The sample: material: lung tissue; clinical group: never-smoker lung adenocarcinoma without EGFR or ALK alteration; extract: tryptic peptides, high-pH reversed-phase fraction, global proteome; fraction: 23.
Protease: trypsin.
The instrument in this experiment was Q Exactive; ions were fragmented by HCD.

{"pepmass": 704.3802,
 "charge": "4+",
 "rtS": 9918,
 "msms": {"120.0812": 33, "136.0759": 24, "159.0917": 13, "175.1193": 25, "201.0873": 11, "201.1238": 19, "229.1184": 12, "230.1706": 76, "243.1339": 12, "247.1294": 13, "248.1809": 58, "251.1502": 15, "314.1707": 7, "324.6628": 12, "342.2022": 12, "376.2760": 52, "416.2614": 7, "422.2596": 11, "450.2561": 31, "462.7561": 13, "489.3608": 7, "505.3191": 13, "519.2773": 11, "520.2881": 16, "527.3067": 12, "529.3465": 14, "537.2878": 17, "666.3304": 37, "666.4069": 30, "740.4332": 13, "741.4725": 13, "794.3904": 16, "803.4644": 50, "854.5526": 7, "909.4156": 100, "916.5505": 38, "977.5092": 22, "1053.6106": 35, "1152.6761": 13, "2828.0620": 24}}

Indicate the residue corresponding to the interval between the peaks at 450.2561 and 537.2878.
The separation is 87.0317, consistent with serine (S) at residue mass 87.0320.

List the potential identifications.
{"[TMT6plex]-GYSEQDLEAILDVVHLHHILQR": 0.99}

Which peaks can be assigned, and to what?
* 175.1193 = y1 +R
* 416.2614 = y3 +LQ
* 529.3465 = y4 +I
* 666.4069 = y5 +H
* 803.4644 = y6 +H
* 916.5505 = y7 +L
* 1053.6106 = y8 +H
* 527.3067 = y8^2
* 1152.6761 = y9 +V
* 740.4332 = y12^2 +LDV
* 450.2561 = b2 +[TMT6plex]-GY
* 537.2878 = b3 +S
* 666.3304 = b4 +E
* 794.3904 = b5 +Q
* 909.4156 = b6 +D
* 519.2773 = b3-H2O
* 422.2596 = a2
* 201.0873 = int. EA
* 201.1238 = int. DL-CO
* 229.1184 = int. DL
* 243.1339 = int. LE
* 251.1502 = int. HL
* 314.1707 = int. LEA
* 342.2022 = int. ILD
* 136.0759 = Imm-Y
* 230.1706 = whole tag